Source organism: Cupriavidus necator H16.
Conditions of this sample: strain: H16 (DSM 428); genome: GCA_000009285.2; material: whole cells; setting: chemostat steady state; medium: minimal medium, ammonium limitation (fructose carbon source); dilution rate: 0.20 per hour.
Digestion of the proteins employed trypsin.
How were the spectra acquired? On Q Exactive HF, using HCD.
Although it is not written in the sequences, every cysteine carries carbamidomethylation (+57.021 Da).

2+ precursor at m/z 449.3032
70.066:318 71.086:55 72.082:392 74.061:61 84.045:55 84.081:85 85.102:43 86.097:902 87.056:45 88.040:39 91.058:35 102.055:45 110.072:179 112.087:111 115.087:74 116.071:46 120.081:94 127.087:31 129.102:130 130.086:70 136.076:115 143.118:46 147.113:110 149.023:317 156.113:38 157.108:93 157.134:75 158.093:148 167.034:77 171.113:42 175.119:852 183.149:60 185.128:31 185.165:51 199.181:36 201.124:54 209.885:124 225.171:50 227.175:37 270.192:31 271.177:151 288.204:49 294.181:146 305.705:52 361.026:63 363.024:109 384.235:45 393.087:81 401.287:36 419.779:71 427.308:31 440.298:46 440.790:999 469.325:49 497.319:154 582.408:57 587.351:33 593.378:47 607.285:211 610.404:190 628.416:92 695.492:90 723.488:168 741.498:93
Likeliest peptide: RLNILLR - 0.95
Formula: C40H76N14O9
From protein: Magnesium and cobalt efflux protein CorC (corC, Q0KE96)
Organism: Cupriavidus necator
Assignments: 86.097 imm. L/I | 87.056 imm. N | 112.087 imm. R-NH3 | 157.108 y1-H2O | 158.093 y1-NH3 | 175.119 y1 | 199.181 int IL-CO | 227.175 int IL | 270.192 b2 | 271.177 y2-NH3 | 288.204 y2 | 305.705 b5++ | 384.235 b3 | 401.287 y3 | 440.298 precursor-H2O++ | 440.790 precursor-NH3++ | 469.325 a4 | 497.319 b4 | 582.408 a5 | 593.378 b5-NH3 | 610.404 b5 | 628.416 y5 | 695.492 a6 | 723.488 b6 | 741.498 y6